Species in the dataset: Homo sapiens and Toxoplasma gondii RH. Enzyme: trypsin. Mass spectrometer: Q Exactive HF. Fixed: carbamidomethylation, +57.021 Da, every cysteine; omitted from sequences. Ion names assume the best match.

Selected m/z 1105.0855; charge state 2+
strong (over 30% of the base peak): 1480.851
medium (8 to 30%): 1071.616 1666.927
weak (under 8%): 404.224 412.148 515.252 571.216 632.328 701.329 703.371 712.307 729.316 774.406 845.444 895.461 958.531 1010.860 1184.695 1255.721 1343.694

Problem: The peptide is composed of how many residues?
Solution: It contains 21 residues.

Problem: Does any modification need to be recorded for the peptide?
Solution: None.

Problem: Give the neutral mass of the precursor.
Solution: Result 2208.156 Da; calc: (m/z − 1.00728) × 2.

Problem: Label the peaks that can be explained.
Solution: 404.224 -> y3, 632.328 -> y5, 703.371 -> y6, 774.406 -> y7, 845.444 -> y8, 958.531 -> y9, 1071.616 -> y10, 1184.695 -> y11, 1255.721 -> y12, 1480.851 -> y14, 1666.927 -> y15, 729.316 -> b7, 412.148 -> b5-H2O

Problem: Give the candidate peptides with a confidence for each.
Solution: EAGGDIWPQALLLAAAIDQTR
How sure: 99%

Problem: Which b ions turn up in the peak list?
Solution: b7.

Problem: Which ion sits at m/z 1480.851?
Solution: The identity of the m/z 1480.851 peak is y14: the last 14 residues (PQALLLAAAIDQTR), charge 1+.

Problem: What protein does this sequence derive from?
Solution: tRNA nucleotidyltransferase/poly(A) polymerase family protein (TGVEG_315810, A0A125YP62, Toxoplasma gondii), residues 976 to 996; it is shared, with other genes numbering 1.

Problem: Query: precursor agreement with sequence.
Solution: Theoretical m/z 1105.0842; mass error +1.2 ppm.